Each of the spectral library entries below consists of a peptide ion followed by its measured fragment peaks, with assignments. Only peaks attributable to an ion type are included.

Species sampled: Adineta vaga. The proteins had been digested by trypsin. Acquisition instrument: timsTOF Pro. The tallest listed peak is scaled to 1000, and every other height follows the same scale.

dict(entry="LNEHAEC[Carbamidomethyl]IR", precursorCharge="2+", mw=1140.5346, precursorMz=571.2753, peak_mz=[244.093, 249.097, 267.110, 288.203, 320.135, 338.147, 340.150, 357.179, 361.120, 381.150, 384.183, 431.209, 448.234, 448.706, 452.190, 466.242, 476.225, 494.235, 498.176, 506.224, 537.279, 559.269, 560.251, 562.266, 565.273, 577.277, 631.287, 648.314, 694.316, 767.364, 768.345, 785.374, 854.344, 896.401, 914.416, 967.431, 1011.428, 1028.460, 1141.544], i=[14, 11, 28, 21, 12, 14, 25, 26, 18, 26, 16, 40, 104, 49, 16, 66, 11, 71, 17, 46, 11, 34, 15, 72, 40, 314, 29, 1000, 62, 22, 28, 753, 33, 72, 437, 14, 19, 457, 865], ion=["int NE", "int EH-H2O", "int EH", "y2", "int EHA-H2O", "int EHA", "b3-NH3", "b3", "int AEC[Carbamidomethyl]", "int NEH", "y6-H2O++", "y3-NH3", "y3", "y7-H2O++", "int NEHA", "a4", "b4-H2O", "b4", "int HAEC[Carbamidomethyl]", "y8-NH3++", "a5", "y4-H2O", "y4-NH3", "precursor-H2O++", "b5", "y4", "y5-NH3", "y5", "b6", "y6-H2O", "y6-NH3", "y6", "b7", "y7-H2O", "y7", "b8", "y8-NH3", "y8", "precursor"])
Match confidence: 0.99

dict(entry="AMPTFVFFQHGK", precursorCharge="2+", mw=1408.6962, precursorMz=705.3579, peak_mz=[328.166, 341.195, 346.177, 413.197, 423.205, 445.245, 451.241, 452.228, 469.254, 530.244, 548.252, 560.263, 592.314, 616.321, 647.321, 669.837, 696.352, 739.384, 763.389, 794.395, 862.458, 1009.526, 1092.563, 1110.576, 1189.614, 1207.628, 1409.704], i=[71, 68, 52, 11, 12, 55, 20, 33, 35, 10, 12, 14, 40, 162, 16, 28, 13, 15, 383, 12, 258, 283, 21, 213, 70, 1000, 46], ion=["int PTF-H2O", "y3", "int PTF", "int FQH", "int FFQ", "int PTFV", "y4-H2O", "y4-NH3", "y4", "b5-H2O", "b5", "int FFQH", "int PTFVF", "y5", "b6", "y11++", "precursor-H2O++", "int PTFVFF", "y6", "b7", "y7", "y8", "y9-H2O", "y9", "y10-H2O", "y10", "precursor"])
Match confidence: 0.99

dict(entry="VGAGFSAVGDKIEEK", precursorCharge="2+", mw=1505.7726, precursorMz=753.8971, peak_mz=[258.144, 276.156, 285.157, 333.157, 387.188, 400.221, 404.230, 405.201, 432.227, 491.262, 501.247, 518.283, 519.259, 543.283, 562.301, 572.285, 590.295, 640.333, 646.378, 661.369, 671.352, 689.364, 761.406, 800.417, 818.427, 861.410, 899.482, 917.495, 970.524, 988.531, 1057.553, 1075.565, 1102.590, 1222.636, 1231.633, 1261.646, 1279.657, 1332.688, 1350.693, 1360.678, 1389.706, 1407.716, 1506.786], i=[27, 25, 19, 25, 27, 10, 72, 39, 34, 14, 17, 32, 20, 26, 27, 34, 55, 98, 64, 19, 14, 39, 27, 37, 268, 20, 13, 158, 12, 134, 22, 260, 29, 83, 38, 14, 156, 12, 135, 21, 16, 200, 1000], ion=["y2-H2O", "y2", "b4", "int GAGF", "y3-H2O", "int VGDK", "a5", "y3", "b5", "a6", "b6-H2O", "y4", "b6", "b12-NH3++", "a7", "b7-H2O", "b7", "y12++", "y5", "a8", "b8-H2O", "b8", "y6", "y7-H2O", "y7", "b10", "y8-H2O", "y8", "y9-H2O", "y9", "y10-H2O", "y10", "b12", "y11", "b13", "y12-H2O", "y12", "y13-H2O", "y13", "b14", "y14-H2O", "y14", "precursor"])
Match confidence: 0.99

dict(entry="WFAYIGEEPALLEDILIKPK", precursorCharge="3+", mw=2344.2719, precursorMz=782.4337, peak_mz=[244.167, 306.160, 334.156, 342.205, 358.159, 372.259, 382.177, 395.263, 405.195, 405.214, 455.289, 471.245, 478.289, 485.344, 495.259, 568.254, 598.429, 639.335, 681.339, 711.513, 730.947, 739.951, 826.541, 867.405, 955.583, 996.445, 1068.667, 1181.742, 1252.787, 1349.846, 1607.918, 1646.942, 1664.949, 1778.029, 1941.099, 2012.135, 2141.197, 2159.194], i=[162, 607, 571, 87, 68, 250, 193, 96, 616, 58, 85, 53, 78, 187, 90, 255, 242, 211, 142, 211, 73, 220, 470, 87, 486, 193, 767, 90, 161, 926, 96, 58, 1000, 528, 346, 737, 102, 294], ion=["y2", "a2", "b2", "int DIL", "int LED", "y3", "int FAY", "int PALL", "b3", "int AYIG", "int DILI", "int LLED", "y8++", "y4", "int FAYI", "b4", "y5", "int PALLED", "b5", "y6", "y13-H2O++", "y13++", "y7", "b7", "y8", "b8", "y9", "y10", "y11", "y12", "y14", "y15-H2O", "y15", "y16", "y17", "y18", "y19-H2O", "y19"])
Match confidence: 0.99